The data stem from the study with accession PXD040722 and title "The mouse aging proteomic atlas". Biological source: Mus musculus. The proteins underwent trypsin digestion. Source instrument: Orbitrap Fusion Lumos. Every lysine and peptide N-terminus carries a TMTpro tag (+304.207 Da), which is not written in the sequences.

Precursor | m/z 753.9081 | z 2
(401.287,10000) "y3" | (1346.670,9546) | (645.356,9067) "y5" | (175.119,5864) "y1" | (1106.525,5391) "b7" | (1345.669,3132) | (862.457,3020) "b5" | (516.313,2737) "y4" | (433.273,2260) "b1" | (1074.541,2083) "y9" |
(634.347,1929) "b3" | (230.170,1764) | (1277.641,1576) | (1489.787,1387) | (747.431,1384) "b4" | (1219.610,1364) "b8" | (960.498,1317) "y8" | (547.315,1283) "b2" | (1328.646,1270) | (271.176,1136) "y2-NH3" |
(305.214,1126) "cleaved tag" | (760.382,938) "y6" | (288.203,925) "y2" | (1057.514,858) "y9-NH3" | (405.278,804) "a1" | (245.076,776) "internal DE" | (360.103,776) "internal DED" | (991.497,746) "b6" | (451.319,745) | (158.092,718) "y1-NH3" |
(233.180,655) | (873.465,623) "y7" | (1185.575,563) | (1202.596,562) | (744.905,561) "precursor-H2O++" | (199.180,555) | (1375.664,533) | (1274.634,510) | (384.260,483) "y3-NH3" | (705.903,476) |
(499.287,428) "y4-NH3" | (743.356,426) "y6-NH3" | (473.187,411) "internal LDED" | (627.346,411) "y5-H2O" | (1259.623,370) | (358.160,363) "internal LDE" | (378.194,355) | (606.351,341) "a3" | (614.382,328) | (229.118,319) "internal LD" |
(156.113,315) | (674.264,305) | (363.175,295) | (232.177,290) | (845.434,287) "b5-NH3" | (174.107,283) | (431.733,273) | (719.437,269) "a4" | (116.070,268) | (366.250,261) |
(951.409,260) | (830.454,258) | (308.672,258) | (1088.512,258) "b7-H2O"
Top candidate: QNSLDEDLIR (0.99)
Modifications: only the fixed ones
Elemental formula: C57[13C]7H108N16[15N]2O23
Monoisotopic mass: 1505.8010 Da
Organism: Mus musculus
Residues the ladder does not order: none